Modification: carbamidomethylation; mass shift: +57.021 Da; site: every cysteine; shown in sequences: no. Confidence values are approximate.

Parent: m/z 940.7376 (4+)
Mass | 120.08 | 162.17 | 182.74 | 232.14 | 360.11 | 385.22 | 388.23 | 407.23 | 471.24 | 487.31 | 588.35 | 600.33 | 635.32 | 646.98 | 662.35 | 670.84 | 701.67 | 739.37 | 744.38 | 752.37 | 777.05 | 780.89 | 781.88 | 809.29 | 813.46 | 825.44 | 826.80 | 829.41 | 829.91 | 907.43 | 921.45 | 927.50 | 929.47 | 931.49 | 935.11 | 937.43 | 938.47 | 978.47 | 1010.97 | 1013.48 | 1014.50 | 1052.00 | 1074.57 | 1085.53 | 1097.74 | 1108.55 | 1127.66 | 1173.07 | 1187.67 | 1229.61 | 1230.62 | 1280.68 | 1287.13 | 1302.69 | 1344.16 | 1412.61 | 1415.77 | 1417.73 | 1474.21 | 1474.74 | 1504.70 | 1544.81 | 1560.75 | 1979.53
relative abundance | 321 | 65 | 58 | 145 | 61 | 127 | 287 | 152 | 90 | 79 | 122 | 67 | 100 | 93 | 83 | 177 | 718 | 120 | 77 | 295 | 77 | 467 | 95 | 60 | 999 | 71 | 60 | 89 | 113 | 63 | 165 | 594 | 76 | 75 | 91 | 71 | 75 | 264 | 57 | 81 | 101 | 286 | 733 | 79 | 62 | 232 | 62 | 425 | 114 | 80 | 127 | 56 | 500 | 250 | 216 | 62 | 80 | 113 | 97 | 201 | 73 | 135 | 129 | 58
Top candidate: RLN(+0.98)SKPQDLTDAYGPPSNFLEIDIFNPQTVGVGR [90%]
Modifications: deamidation on N3; Calculated mass: 3758.8904 Da; Error: +8.2 ppm; Bonds covered: 21 of 33; Source protein: Sorting nexin-12 (SNX12, Q9UMY4); Residues: 11-44; Observed mass: 3758.921 Da; Order taken from the database: R1-N3, S4-K5, P6-D11, P16-S17, P27-Q28, G31-V32, G33-R34
Explained peaks: 120.08 -> imm(F); 232.14 -> y2; 385.22 -> b3; 388.23 -> y4; 407.23 -> y8++; 487.31 -> y5; 588.35 -> y6; 600.33 -> b5; 635.32 -> b11++; 670.84 -> b12++; 701.67 -> b19+++; 739.37 -> b20+++; 752.37 -> b13++; 780.89 -> b14++; 813.46 -> y8; 829.41 -> b15++; 829.91 -> b15++ 13C; 921.45 -> b17++; 927.50 -> y9; 978.47 -> b18++; 1052.00 -> b19++; 1074.57 -> y10; 1108.55 -> b20++; 1173.07 -> b21++; 1187.67 -> y11; 1229.61 -> b22++; 1287.13 -> b23++; 1302.69 -> y12; 1415.77 -> y13; 1474.21 -> b26++; 1544.81 -> y14; 1560.75 -> b14

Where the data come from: Sample: Homo sapiens. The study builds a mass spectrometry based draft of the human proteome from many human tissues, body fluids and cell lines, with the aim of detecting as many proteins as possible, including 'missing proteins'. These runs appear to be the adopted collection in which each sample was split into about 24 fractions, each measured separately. Proteolysis: trypsin. MS/MS fragmentation: HCD.